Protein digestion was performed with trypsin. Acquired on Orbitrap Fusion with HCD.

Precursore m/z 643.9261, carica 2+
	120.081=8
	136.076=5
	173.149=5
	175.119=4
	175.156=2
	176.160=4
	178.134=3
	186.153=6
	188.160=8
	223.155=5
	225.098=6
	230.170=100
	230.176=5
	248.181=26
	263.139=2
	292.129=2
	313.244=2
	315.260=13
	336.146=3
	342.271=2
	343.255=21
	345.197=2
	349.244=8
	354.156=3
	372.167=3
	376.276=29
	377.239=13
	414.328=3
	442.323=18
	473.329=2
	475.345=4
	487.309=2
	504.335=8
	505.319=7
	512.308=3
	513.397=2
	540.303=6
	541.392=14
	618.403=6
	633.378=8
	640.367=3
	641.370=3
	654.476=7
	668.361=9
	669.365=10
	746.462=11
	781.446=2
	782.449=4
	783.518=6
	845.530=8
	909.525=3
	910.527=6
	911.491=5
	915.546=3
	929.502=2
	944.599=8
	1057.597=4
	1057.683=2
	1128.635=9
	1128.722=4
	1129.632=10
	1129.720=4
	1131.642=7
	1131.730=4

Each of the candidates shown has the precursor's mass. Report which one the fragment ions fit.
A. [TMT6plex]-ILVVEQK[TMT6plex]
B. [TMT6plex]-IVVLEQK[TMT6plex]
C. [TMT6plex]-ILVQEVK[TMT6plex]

B ([TMT6plex]-IVVLEQK[TMT6plex]).

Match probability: 0.99
Ions assigned:
tag ion 230.170
a1 315.260
b1 343.255
y1 376.276
a2 414.328
b2 442.323
y2-NH3 487.309
y2 504.335
a3 513.397
b3 541.392
y3 633.378
b4 654.476
y4 746.462
b5 783.518
y5 845.530
y6 944.599